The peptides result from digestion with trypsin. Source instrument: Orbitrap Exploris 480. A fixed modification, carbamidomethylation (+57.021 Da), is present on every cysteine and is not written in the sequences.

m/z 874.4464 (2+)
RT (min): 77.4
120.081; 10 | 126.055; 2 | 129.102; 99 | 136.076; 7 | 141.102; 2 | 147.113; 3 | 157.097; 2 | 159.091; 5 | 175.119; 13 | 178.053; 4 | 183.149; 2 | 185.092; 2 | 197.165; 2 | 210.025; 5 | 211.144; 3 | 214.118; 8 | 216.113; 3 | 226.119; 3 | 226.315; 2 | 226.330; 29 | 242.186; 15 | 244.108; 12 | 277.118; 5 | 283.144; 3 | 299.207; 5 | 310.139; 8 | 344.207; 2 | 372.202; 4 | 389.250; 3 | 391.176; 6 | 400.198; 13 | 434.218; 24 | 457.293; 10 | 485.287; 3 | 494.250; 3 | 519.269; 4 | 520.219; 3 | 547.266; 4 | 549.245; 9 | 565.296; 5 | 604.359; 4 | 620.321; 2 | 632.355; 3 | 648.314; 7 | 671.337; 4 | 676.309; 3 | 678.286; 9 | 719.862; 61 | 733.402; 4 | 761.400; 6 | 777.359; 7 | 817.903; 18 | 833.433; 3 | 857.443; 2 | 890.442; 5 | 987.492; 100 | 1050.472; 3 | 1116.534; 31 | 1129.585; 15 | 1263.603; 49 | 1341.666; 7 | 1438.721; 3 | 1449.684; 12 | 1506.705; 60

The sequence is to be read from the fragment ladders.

The precursor has m/z 874.4464 and charge 2+, which gives a neutral mass of 1746.878 Da.

y series from the C-terminal end, starting value H2O + H+ (19.018):
y1 175.119: +156.101 = R
y3 434.218: +259.099 = possibly C(+57.02) + V, or M + Q (order not shown)
y4 549.245: +115.027 = D
y5 678.286: +129.041 = E
y6 777.359: +99.073 = V
y7 890.442: +113.083 = L/I
y8 987.492: +97.050 = P
y9 1116.534: +129.042 = E
y10 1263.603: +147.069 = F
y11 1449.684: +186.081 = W
y12 1506.705: +57.021 = G
Last y ion to MH+: 241.18 = possibly K + L/I (order not shown)

b ions: N-terminus first, starting mass one proton (1.007):
b2 242.186: +241.179 = possibly K + L/I (order not shown)
b3 299.207: +57.021 = G
b4 485.287: +186.080 = W
b5 632.355: +147.068 = F
b6 761.400: +129.045 = E

The steps fix <241.179>GWFEPLVED<259.099>R, where a mass stands for residues that they leave open. L = Leu or Ile.

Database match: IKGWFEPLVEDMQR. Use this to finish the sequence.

Gap 241.179 -> IK (241.179)
Gap 259.099 -> MQ (259.099)
Total: 1746.876 Da calculated, 1746.878 Da from the precursor.

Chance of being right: 99%
Peak annotations:
mz,ion
987.492,y8
1506.705,y12
1263.603,y10
1116.534,y9
434.218,y3
817.903,y13²⁺
242.186,b2
175.119,y1
244.108,int(GW)
1449.684,y11
457.293,a4
120.081,Imm-F
678.286,y5
549.245,y4
777.359,y6
761.400,b6
391.176,int(GWF)
890.442,y7
299.207,b3
277.118,int(FE)
159.091,Imm-W
519.269,int(KGWF)
733.402,a6
604.359,a5
372.202,int(KGW)
211.144,int(PL)
520.219,int(GWFE)
494.250,y8²⁺
632.355,b5
216.113,int(GW-CO)
485.287,b4
183.149,int(PL-CO)